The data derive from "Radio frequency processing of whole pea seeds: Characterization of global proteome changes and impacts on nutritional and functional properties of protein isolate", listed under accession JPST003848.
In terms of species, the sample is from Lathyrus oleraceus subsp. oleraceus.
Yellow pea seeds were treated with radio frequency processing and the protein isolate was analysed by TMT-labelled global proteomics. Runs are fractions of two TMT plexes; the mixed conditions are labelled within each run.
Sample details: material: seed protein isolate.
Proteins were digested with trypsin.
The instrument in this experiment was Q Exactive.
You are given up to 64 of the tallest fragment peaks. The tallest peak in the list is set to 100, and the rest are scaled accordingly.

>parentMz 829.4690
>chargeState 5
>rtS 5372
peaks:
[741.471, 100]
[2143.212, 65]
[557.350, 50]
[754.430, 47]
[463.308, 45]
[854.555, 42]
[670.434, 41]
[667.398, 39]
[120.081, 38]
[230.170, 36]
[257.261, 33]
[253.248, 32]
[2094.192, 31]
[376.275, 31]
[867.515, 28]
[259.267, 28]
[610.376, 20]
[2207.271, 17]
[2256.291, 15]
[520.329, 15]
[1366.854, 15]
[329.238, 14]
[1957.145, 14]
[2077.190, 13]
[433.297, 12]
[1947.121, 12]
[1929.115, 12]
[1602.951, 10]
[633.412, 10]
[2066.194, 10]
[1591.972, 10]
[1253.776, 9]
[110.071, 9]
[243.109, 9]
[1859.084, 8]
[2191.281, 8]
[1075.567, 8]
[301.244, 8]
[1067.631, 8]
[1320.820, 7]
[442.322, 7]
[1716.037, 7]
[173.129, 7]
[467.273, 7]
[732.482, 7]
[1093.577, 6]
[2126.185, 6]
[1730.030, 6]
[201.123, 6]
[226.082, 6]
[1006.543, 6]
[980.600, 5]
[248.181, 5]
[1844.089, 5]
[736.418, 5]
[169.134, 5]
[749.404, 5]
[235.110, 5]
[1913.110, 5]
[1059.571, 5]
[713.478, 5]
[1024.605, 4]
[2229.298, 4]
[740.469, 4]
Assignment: no peptide assigned
Neutral mass: 4142.309 Da